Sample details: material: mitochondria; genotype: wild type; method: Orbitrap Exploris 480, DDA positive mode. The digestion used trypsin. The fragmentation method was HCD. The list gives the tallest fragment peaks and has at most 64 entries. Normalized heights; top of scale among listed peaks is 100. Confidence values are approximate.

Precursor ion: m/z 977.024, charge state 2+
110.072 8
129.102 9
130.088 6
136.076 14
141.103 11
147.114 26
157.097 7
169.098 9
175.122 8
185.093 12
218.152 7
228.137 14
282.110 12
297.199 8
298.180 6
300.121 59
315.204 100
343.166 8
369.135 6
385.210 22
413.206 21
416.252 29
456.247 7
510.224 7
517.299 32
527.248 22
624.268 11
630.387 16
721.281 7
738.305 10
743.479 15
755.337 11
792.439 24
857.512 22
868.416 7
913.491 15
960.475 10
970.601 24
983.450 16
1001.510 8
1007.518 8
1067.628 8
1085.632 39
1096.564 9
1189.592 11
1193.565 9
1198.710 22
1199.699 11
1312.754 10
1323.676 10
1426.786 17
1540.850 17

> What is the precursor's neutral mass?
With 1.00728 as the proton mass, (m/z − 1.00728) × 2 = 1952.033 Da.

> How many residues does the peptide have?
18 residues long.

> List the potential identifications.
PSDLNNNLDLNLITTPAK
Chance of being right: 0.99

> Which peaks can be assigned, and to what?
129.102 [y1-H2O+]; 130.088 [y1-NH3+]; 141.103 [PA-CO internal]; 147.114 [y1+]; 157.097 [a2+]; 169.098 [PA internal]; 185.093 [b2+]; 218.152 [y2+]; 228.137 [LN internal]; 282.110 [b3-H2O+]; 298.180 [y3-NH3+]; 300.121 [b3+]; 315.204 [y3+]; 343.166 [DLN internal]; 385.210 [a4+]; 413.206 [b4+]; 416.252 [y4+]; 456.247 [NLDL internal]; 510.224 [b5-NH3+]; 517.299 [y5+]; 527.248 [b5+]; 624.268 [b6-NH3+]; 630.387 [y6+]; 738.305 [b7-NH3+]; 743.479 [y7+]; 755.337 [b7+]; 857.512 [y8+]; 868.416 [b8+]; 970.601 [y9+]; 983.450 [b9+]; 1067.628 [y10-H2O+]; 1085.632 [y10+]; 1193.565 [b11-NH3+]; 1198.710 [y11+]; 1312.754 [y12+]; 1323.676 [b12+]; 1426.786 [y13+]; 1540.850 [y14+]

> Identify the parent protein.
Probable oxidoreductase AIM17 (AIM17, P23180), residues 364 to 381.

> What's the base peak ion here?
That's y3+ at m/z 315.204, in other words the last 3 residues (PAK), charge 1+.